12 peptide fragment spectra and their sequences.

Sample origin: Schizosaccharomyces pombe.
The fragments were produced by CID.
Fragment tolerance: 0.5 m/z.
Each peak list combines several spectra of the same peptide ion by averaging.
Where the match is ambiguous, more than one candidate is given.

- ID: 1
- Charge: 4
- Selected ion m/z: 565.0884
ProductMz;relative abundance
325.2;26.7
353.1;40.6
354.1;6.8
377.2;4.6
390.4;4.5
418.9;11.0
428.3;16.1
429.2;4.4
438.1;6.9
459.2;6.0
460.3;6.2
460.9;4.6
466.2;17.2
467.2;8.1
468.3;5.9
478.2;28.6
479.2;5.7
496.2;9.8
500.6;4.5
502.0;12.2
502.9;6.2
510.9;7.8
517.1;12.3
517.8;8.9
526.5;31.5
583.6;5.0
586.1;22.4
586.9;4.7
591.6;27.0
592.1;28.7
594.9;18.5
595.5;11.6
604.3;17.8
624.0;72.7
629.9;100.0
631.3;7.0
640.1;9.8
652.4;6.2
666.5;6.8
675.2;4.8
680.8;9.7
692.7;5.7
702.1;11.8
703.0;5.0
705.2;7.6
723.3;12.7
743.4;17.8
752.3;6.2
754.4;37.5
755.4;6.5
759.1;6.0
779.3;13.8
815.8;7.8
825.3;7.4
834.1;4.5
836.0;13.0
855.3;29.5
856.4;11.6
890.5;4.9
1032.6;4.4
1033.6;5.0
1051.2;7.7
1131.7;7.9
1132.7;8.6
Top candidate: EAGIITRPVLVGPVTYLFIAK
Chance of being right: 0.90
Formula: C108H177N25O27 | Explained intensity: 49% | Protein: Probable 5-methyltetrahydropteroyltriglutamate--homocysteine methyltransferase (met26, Q9UT19) | Protein positions: 156-176 | Order taken from the database: E1-I4, T6-R7, P8-V14, F18-K21
Marked peaks: {"478.2": "y4", "754.4": "y6", "855.3": "y7", "428.3": "y7^2", "759.1": "y14^2", "592.1": "y16^3", "629.9": "y17^3", "702.1": "b14^2", "752.3": "b15^2", "834.1": "b16^2", "890.5": "b17^2", "353.1": "b4-H2O", "466.2": "b5-H2O", "723.3": "b7-H2O", "1032.6": "b10-H2O", "1131.7": "b11-H2O", "594.9": "b12-H2O^2", "743.4": "b15-H2O^2", "604.3": "y11^2 or b12^2", "354.1": "b4-H2O iso1", "479.2": "y4 iso1", "755.4": "y6 iso1", "856.4": "y7 iso1"}

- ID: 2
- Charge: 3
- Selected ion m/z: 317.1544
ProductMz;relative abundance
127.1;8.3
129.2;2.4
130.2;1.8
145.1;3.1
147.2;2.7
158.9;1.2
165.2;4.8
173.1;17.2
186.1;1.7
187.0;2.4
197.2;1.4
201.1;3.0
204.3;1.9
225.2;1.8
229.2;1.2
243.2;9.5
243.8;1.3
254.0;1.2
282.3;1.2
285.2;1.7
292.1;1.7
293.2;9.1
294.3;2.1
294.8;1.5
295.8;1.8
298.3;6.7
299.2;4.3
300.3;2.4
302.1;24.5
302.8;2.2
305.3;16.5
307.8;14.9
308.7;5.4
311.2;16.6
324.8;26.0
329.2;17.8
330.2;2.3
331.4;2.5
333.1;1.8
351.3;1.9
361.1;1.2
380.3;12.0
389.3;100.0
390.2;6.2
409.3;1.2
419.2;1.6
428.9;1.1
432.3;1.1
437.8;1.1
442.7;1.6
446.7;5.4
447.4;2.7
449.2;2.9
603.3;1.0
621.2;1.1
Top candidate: GDEYRPGR
Chance of being right: 0.99
Formula: C39H60N14O14 | Explained intensity: 56% | Protein: Pre-mRNA-splicing factor srp2 (srp2, P78814) | Protein positions: 263-270 | Order taken from the database: P6-R8
Marked peaks: {"329.2": "y3", "165.2": "y3^2", "243.2": "y4^2", "324.8": "y5^2", "389.3": "y6^2", "446.7": "y7^2", "173.1": "b2", "302.1": "b3", "145.1": "a2"}

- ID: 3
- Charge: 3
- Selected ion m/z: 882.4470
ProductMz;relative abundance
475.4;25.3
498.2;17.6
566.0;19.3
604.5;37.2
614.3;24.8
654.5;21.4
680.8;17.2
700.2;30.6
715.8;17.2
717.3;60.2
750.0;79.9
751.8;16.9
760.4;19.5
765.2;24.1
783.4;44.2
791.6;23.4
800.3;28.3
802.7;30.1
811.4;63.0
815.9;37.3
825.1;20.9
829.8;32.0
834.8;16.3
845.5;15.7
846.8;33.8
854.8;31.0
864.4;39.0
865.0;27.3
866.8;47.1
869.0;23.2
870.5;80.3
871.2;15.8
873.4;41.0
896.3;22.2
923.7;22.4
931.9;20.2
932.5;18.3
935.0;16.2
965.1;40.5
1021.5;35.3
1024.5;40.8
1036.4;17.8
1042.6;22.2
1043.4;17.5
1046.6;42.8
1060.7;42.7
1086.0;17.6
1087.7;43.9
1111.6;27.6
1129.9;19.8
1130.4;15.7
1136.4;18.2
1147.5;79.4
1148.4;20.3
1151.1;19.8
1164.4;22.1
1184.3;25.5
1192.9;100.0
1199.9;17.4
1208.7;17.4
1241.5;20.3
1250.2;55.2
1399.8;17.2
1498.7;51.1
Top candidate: IADLLQELQSSSNVTSNQLENVDK
Chance of being right: 0.99
Formula: C110H185N31O44 | Explained intensity: 47% | Protein: Uncharacterized protein C557.02c (SPBC557.02c, Q9USS4) | Protein positions: 5-28 | Order taken from the database: I1-L5, Q6-E7, L8-Q9, S16-N17, N21-V22
Marked peaks: {"717.3": "y6", "845.5": "y7", "1046.6": "y9", "1147.5": "y10", "680.8": "y12^2", "811.4": "y15^2", "931.9": "y17^2", "1060.7": "y19^2", "783.4": "b7", "1024.5": "b9", "1111.6": "b10", "1399.8": "b13", "700.2": "b13^2", "1498.7": "b14", "750.0": "b14^2", "800.3": "b15^2", "965.1": "b18^2", "1021.5": "b19^2", "1086.0": "b20^2", "1192.9": "b22^2", "1250.2": "b23^2", "791.6": "b15-H2O^2", "1148.4": "y10 iso1"}

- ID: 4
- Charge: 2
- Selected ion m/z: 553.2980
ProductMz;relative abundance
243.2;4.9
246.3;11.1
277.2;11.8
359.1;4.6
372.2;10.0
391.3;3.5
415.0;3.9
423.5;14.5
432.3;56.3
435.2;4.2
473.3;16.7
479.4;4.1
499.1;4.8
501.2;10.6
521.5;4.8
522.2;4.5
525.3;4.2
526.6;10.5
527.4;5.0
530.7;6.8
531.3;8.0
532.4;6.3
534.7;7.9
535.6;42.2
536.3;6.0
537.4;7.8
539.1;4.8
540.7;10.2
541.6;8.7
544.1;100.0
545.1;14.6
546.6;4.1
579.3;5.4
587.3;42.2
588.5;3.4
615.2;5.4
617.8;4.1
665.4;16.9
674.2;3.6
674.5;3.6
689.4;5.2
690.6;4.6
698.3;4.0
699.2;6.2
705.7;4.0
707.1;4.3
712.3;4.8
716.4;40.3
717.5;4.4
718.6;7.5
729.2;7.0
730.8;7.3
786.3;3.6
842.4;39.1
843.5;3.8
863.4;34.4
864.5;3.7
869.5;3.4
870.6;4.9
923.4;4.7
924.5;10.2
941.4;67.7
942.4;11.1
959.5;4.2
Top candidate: ELFENNLVK
Chance of being right: 0.99
Formula: C50H80N12O16 | Explained intensity: 57% | Protein: RWD domain-containing protein C1393.09c (SPCC1393.09c, O94721) | Protein positions: 199-207 | Order taken from the database: E1-L2, N6-L7, V8-K9
Marked peaks: {"246.3": "y2", "473.3": "y4", "587.3": "y5", "716.4": "y6", "863.4": "y7", "432.3": "y7^2", "243.2": "b2", "698.3": "y6-H2O", "372.2": "b3-H2O", "501.2": "b4-H2O", "615.2": "b5-H2O", "842.4": "b7-H2O", "941.4": "b8-H2O", "544.1": "parent-H2O^2", "717.5": "y6 iso1", "864.5": "y7 iso1"}

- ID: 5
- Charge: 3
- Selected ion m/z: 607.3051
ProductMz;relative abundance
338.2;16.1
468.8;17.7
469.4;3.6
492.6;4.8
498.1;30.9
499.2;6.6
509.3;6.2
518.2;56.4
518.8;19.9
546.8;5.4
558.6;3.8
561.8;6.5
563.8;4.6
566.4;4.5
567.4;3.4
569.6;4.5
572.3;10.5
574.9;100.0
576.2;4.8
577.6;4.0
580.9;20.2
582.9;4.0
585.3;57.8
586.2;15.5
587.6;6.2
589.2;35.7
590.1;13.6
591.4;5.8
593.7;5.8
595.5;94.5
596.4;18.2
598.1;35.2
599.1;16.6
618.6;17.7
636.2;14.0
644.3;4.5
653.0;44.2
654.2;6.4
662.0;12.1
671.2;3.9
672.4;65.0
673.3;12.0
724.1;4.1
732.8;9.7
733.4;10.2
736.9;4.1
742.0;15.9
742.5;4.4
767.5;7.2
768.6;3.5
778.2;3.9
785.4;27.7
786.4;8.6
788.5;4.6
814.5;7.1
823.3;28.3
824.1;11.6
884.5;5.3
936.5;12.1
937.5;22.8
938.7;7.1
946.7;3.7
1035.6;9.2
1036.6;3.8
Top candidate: HPLSSTAEIVLSSC(+57.02)YR
Chance of being right: 0.99
Formula: C78H126N22O26S | Explained intensity: 55% | Protein: Post-transcriptional regulator mkt1 (mkt1, Q9UTN2) | Protein positions: 545-560 | Order taken from the database: H1-L3, S4-A7, E8-I9, Y15-R16
Marked peaks: {"338.2": "y2", "498.1": "y3", "585.3": "y4", "672.4": "y5", "785.4": "y6", "884.5": "y7", "563.8": "y9^2", "736.9": "y13^2", "936.5": "b9", "468.8": "b9^2", "1035.6": "b10", "518.2": "b10^2", "574.9": "b11^2", "618.6": "b12^2", "662.0": "b13^2", "742.0": "b14^2", "653.0": "b13-H2O^2", "732.8": "b14-H2O^2", "823.3": "b15^2 or b8", "586.2": "y4 iso1", "673.3": "y5 iso1", "786.4": "y6 iso1", "1036.6": "b10 iso1"}

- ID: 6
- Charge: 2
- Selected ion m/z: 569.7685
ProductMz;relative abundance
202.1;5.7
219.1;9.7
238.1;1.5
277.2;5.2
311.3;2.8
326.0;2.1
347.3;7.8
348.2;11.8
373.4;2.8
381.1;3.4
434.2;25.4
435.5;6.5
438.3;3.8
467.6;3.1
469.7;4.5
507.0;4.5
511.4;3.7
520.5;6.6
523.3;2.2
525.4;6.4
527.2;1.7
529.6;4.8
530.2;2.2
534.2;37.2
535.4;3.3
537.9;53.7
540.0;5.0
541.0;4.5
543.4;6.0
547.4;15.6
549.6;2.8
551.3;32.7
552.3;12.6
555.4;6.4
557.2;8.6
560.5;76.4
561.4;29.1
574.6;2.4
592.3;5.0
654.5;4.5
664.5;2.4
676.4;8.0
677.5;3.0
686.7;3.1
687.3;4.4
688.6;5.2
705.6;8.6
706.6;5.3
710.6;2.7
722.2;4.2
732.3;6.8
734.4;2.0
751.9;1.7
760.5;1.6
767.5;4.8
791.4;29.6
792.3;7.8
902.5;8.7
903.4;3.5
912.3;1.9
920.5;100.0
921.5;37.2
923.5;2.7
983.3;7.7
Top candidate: AM(+15.99)EDEISSLK
Chance of being right: 0.99
Formula: C46H79N11O20S | Explained intensity: 56% | Protein: Nucleoporin nup211 (nup211, O74424) | Protein positions: 1141-1150 | Order taken from the database: S8-K10
Marked peaks: {"347.3": "y3", "434.2": "y4", "547.4": "y5", "676.4": "y6", "791.4": "y7", "920.5": "y8", "534.2": "y9^2", "219.1": "b2", "348.2": "b3", "592.3": "b5", "792.3": "b7", "902.5": "y8-H2O", "687.3": "b6-H2O", "560.5": "parent-H2O^2", "677.5": "y6 iso1", "921.5": "y8 iso1"}

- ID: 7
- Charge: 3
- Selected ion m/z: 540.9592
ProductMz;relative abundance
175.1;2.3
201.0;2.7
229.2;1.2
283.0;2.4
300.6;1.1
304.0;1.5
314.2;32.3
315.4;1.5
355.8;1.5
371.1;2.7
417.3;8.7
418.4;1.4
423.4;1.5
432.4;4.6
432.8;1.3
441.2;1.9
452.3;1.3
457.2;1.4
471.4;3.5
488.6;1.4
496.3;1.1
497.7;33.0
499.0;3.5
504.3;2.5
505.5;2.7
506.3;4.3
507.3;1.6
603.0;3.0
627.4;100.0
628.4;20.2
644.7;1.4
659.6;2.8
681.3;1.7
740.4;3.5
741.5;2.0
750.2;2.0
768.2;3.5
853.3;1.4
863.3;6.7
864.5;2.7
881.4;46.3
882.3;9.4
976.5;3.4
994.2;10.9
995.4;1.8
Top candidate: FGEEFASLLPIIER
Chance of being right: 0.99
Formula: C76H117N17O22 | Explained intensity: 83% | Protein: Glutamate synthase [NADH] (glt1, Q9C102) | Protein positions: 328-341 | Order taken from the database: F1-F5, A6-S7, P10-I11
Marked peaks: {"175.1": "y1", "417.3": "y3", "627.4": "y5", "314.2": "y5^2", "740.4": "y6", "506.3": "y9^2", "768.2": "b7", "881.4": "b8", "497.7": "b9^2", "603.0": "b11^2", "659.6": "b12^2", "863.3": "b8-H2O", "432.4": "b8-H2O^2", "976.5": "b9-H2O", "418.4": "y3 iso1", "628.4": "y5 iso1", "741.5": "y6 iso1", "882.3": "b8 iso1"}

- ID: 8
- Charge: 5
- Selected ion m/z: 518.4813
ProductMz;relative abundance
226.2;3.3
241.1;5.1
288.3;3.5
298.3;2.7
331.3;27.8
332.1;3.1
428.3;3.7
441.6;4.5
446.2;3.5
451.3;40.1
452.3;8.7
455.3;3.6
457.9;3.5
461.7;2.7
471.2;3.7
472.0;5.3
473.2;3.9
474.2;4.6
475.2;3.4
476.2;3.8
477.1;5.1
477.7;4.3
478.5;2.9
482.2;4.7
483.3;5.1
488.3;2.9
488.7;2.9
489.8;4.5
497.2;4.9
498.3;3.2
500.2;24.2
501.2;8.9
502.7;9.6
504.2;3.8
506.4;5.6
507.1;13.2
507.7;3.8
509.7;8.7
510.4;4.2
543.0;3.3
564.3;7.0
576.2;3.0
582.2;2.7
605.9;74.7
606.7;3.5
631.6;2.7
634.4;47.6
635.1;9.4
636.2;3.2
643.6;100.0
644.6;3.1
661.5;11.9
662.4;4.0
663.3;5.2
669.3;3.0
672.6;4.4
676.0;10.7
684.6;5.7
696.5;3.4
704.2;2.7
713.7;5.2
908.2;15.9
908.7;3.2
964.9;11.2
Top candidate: AHFVLTHFPLIDGHNDLPIYLR
Chance of being right: 0.99
Formula: C123H182N32O30 | Explained intensity: 55% | Protein: Uncharacterized dipeptidase C3A11.10c (SPAC3A11.10c, O14124) | Protein positions: 54-75 | Order taken from the database: A1-V4, L5-T6, H7-D12, G13-H14, N15-D16, L21-R22
Marked peaks: {"288.3": "y2", "451.3": "y3", "564.3": "y4", "661.5": "y5", "331.3": "y5^2", "502.7": "y8^2", "455.3": "b4", "669.3": "b6", "696.5": "b12^2", "908.2": "b16^2", "605.9": "b16^3", "964.9": "b17^2", "643.6": "b17^3", "676.0": "b18^3", "452.3": "y3 iso1", "662.4": "y5 iso1"}

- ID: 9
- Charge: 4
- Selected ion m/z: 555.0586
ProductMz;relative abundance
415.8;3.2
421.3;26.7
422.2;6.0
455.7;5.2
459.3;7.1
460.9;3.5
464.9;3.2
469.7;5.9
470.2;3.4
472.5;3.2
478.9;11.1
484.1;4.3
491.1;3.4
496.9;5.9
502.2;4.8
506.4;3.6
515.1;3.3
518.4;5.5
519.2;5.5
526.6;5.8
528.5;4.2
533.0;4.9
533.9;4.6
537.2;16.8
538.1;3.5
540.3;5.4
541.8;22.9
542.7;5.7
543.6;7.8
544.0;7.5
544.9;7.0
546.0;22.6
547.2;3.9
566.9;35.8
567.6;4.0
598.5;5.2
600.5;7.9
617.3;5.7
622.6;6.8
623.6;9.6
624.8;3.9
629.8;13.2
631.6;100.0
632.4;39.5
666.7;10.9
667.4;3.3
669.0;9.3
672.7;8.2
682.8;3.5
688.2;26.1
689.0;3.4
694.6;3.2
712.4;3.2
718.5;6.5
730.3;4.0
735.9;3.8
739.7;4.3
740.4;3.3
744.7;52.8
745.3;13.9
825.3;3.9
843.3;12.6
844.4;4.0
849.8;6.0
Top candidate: DSESTPILLPLIDSLNHKPK
Chance of being right: 0.99
Formula: C99H165N25O32 | Explained intensity: 45% | Protein: Ribosomal lysine N-methyltransferase set10 (set10, O74738) | Protein positions: 182-201 | Order taken from the database: D1-S2, E3-T5, P10-K20
Marked peaks: {"631.6": "y11^2", "421.3": "y11^3", "688.2": "y12^2", "744.7": "y13^2", "566.9": "y15^3", "672.7": "y18^3", "617.3": "b6", "730.3": "b7", "843.3": "b8", "478.9": "b9^2", "623.6": "y5 or y17-H2O^3", "844.4": "b8 iso1"}

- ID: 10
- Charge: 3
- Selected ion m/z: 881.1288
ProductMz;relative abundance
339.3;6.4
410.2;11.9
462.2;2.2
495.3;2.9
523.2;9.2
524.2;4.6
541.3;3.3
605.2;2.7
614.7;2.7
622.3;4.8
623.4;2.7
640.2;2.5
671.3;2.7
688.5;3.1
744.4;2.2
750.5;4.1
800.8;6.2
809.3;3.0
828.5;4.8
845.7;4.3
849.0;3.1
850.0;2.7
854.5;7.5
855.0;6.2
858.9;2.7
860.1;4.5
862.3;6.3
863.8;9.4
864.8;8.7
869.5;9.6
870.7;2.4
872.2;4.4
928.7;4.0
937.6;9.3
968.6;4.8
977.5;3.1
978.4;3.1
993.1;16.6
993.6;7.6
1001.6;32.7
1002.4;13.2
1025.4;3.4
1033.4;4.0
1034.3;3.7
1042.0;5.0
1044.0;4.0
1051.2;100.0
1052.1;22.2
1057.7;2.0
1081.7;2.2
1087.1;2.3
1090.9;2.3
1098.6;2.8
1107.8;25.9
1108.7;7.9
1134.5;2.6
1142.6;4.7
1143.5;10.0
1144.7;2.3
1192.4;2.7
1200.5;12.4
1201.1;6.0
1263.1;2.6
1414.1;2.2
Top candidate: ELNAIVQEQEFLDSHTVLISDLK
Chance of being right: 0.99
Formula: C117H189N29O40 | Explained intensity: 51% | Protein: Actin-interacting protein 3 homolog (fat1, O13735) | Protein positions: 1089-1111 | Order taken from the database: E1-L2, E8-E10, F11-V17, S20-K23
Marked peaks: {"462.2": "y4", "688.5": "y6", "744.4": "y13^2", "937.6": "y16^2", "1001.6": "y17^2", "1051.2": "y18^2", "1107.8": "y19^2", "1143.5": "y20^2", "1200.5": "y21^2", "541.3": "b5", "977.5": "b17^2", "523.2": "b5-H2O", "622.3": "b6-H2O", "750.5": "b7-H2O", "869.5": "a8", "410.2": "b4-H2O or y11^3"}

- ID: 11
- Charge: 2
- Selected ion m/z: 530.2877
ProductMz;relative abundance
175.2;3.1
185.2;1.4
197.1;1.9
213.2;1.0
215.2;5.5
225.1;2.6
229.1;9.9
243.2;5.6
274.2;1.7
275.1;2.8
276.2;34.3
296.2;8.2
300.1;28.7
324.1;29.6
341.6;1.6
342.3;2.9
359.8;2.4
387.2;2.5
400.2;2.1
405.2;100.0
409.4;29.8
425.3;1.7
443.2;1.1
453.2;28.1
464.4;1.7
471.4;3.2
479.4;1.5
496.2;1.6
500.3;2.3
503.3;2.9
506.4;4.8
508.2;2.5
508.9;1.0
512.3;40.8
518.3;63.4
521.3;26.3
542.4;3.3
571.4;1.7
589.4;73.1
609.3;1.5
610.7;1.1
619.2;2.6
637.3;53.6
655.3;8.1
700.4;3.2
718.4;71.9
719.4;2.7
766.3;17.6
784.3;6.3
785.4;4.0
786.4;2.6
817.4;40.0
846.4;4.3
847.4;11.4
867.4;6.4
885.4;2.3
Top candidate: EIVEALETR
Chance of being right: 0.99
Formula: C45H78N12O17 | Explained intensity: 81% | Protein: Vigilin 1 (vgl1, O59810) | Protein positions: 1031-1039 | Order taken from the database: E1-I2
Marked peaks: {"175.2": "y1", "276.2": "y2", "405.2": "y3", "518.3": "y4", "589.4": "y5", "718.4": "y6", "359.8": "y6^2", "817.4": "y7", "409.4": "y7^2", "243.2": "b2", "342.3": "b3", "471.4": "b4", "542.4": "b5", "655.3": "b6", "784.3": "b7", "885.4": "b8", "387.2": "y3-H2O", "500.3": "y4-H2O", "700.4": "y6-H2O", "225.1": "b2-H2O", "324.1": "b3-H2O", "453.2": "b4-H2O", "637.3": "b6-H2O", "766.3": "b7-H2O", "867.4": "b8-H2O", "215.2": "a2", "521.3": "parent-H2O^2", "719.4": "y6 iso1", "785.4": "b7 iso1"}

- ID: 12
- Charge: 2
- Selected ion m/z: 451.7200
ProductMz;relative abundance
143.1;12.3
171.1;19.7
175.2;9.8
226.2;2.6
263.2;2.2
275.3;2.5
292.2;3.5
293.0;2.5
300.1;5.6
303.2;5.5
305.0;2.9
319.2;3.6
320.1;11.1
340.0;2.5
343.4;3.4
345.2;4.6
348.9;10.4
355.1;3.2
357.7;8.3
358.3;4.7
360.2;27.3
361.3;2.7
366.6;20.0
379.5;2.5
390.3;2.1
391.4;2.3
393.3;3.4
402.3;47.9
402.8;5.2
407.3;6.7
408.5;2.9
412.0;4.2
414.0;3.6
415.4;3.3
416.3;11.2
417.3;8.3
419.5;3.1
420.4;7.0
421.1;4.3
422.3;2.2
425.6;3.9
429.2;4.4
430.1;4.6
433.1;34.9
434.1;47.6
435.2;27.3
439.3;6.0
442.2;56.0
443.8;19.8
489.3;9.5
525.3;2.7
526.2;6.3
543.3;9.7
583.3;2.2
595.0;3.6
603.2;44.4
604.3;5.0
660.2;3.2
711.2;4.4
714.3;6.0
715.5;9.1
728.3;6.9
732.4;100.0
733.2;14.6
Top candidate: AVENEGQR
Chance of being right: 0.99
Formula: C35H59N13O15 | Explained intensity: 44% | Protein: Uncharacterized protein C1393.12 (SPCC1393.12, O94724) | Protein positions: 41-48 | Order taken from the database: none
Marked peaks: {"175.2": "y1", "303.2": "y2", "360.2": "y3", "489.3": "y4", "603.2": "y5", "732.4": "y6", "366.6": "y6^2", "416.3": "y7^2", "171.1": "b2", "300.1": "b3", "543.3": "b5", "728.3": "b7", "714.3": "y6-H2O", "357.7": "y6-H2O^2", "525.3": "b5-H2O", "526.2": "b5-NH3", "583.3": "b6-NH3", "143.1": "a2", "361.3": "y3 iso1", "604.3": "y5 iso1"}